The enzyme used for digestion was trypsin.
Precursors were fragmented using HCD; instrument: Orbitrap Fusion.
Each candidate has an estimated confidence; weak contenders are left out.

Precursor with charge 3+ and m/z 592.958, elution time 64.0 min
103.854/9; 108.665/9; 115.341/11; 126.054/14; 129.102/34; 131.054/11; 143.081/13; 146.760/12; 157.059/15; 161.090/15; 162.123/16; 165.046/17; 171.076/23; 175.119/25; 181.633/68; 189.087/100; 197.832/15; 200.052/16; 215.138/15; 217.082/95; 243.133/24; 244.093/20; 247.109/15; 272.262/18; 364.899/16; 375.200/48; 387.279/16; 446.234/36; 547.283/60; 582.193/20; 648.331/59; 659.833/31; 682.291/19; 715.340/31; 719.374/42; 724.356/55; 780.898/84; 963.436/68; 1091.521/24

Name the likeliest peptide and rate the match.
SELENLKDEATTAAER [near certain, 99%]

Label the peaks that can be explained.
{"143.081": "internal-AA", "175.119": "y_1", "189.087": "a_2", "215.138": "internal-EL-CO", "217.082": "b_2", "243.133": "internal-EL", "244.093": "internal-EN", "375.200": "y_3", "446.234": "y_4", "547.283": "y_5", "648.331": "y_6", "659.833": "y_12^2+", "715.340": "y_13-H2O^2+", "719.374": "y_7", "724.356": "y_13^2+", "780.898": "y_14^2+", "963.436": "y_9", "1091.521": "y_10"}

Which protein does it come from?
Coiled-coil domain-containing protein SCD2 (SCD2, Q8RWD5), residues 303 to 318 (not unique: other genes encoding it, 2).

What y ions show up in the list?
y1, y3, y4, y5, y6, y7, y9, y10, y12, y13 and y14.

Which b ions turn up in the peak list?
b2.